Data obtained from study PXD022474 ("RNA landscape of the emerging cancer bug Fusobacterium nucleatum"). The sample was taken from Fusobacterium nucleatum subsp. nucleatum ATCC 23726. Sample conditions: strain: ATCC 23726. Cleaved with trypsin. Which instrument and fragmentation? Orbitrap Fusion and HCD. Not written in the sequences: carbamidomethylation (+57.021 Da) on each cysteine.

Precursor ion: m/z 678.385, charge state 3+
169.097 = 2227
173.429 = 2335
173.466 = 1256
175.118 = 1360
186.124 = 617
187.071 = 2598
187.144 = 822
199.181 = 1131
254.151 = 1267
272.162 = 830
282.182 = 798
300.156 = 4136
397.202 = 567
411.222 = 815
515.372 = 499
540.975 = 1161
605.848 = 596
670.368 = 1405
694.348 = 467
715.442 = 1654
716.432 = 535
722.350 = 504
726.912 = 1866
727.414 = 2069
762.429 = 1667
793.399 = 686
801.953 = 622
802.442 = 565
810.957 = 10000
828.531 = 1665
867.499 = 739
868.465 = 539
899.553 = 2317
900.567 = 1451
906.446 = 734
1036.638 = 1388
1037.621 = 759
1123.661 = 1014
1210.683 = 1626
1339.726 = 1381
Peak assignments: 175.118 y1 +R | 515.372 y4 +VIK | 715.442 y6 +AE | 828.531 y7 +L | 899.553 y8 +A | 1036.638 y9 +H | 1123.661 y10 +S | 1210.683 y11 +S | 605.848 y11²⁺ | 1339.726 y12 +E | 670.368 y12²⁺ | 726.912 y13²⁺ +I | 762.429 y14²⁺ +A | 810.957 y15²⁺ +P | 867.499 y16²⁺ +I | 187.071 b2 +EG | 300.156 b3 +I | 801.953 y15-H2O²⁺ | 802.442 y15-NH3²⁺ | 272.162 a3 | 169.097 int(PA) | 282.182 int(IPA) | 411.222 int(PAIE) | 727.414 y13²⁺ 13C
Hits:
1) EGIIPAIESSHALAEVIKR (99%)
Chemical formula: C90H153N25O28
Source protein: Tryptophan synthase beta chain (trpB, Q8RGH8)
Residues: 345-363
Measured neutral mass: 2032.133 Da
Order not shown by the fragments: E1-G2, A14-E15, V16-K18